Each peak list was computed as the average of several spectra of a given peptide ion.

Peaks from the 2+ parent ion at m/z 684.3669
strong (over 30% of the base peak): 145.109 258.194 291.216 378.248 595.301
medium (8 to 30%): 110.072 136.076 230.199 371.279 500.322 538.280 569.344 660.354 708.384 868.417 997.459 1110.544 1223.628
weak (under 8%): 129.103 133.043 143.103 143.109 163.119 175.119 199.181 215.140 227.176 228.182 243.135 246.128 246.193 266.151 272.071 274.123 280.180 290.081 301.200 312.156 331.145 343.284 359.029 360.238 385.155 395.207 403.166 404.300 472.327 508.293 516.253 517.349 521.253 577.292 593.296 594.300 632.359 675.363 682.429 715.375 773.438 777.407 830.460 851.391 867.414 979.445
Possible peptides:
1. [iTRAQ4plex]-LLEC[Carbamidomethyl]LGC[Carbamidomethyl]SK[iTRAQ4plex] (confidence 0.99)
Modifications: an iTRAQ 4-plex tag on the N-terminus, carbamidomethylation on C4, carbamidomethylation on C7 and an iTRAQ 4-plex tag on K9; Calculated mass: 1366.7192 Da; Residues the ladder does not order: none
Identified fragments:
m/z 291.216: y1
m/z 378.248: y2
m/z 538.280: y3
m/z 595.301: y4
m/z 708.384: y5
m/z 868.417: y6
m/z 997.459: y7
m/z 1110.544: y8
m/z 258.194: b1
m/z 371.279: b2
m/z 500.322: b3
m/z 660.354: b4
m/z 773.438: b5
m/z 830.460: b6
m/z 360.238: y2-H2O
m/z 521.253: y3-NH3
m/z 577.292: y4-H2O
m/z 851.391: y6-NH3
m/z 979.445: y7-H2O
m/z 230.199: a1
m/z 343.284: a2
m/z 472.327: a3
m/z 632.359: a4
m/z 675.363: p-H2O++
m/z 215.140: int. LE-CO
m/z 243.135: int. LE
m/z 246.128: int. C[Carbamidomethyl]L-CO
m/z 272.071: int. EC[Carbamidomethyl]-H2O
m/z 274.123: int. C[Carbamidomethyl]L
m/z 290.081: int. EC[Carbamidomethyl]
m/z 331.145: int. C[Carbamidomethyl]LG
m/z 385.155: int. LEC[Carbamidomethyl]-H2O
m/z 403.166: int. LEC[Carbamidomethyl]
m/z 516.253: int. LEC[Carbamidomethyl]L
m/z 133.043: immonium C(cam)
m/z 145.109: intact tag

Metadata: The analysed material came from Plasmodium falciparum. Precursor fragmentation: HCD.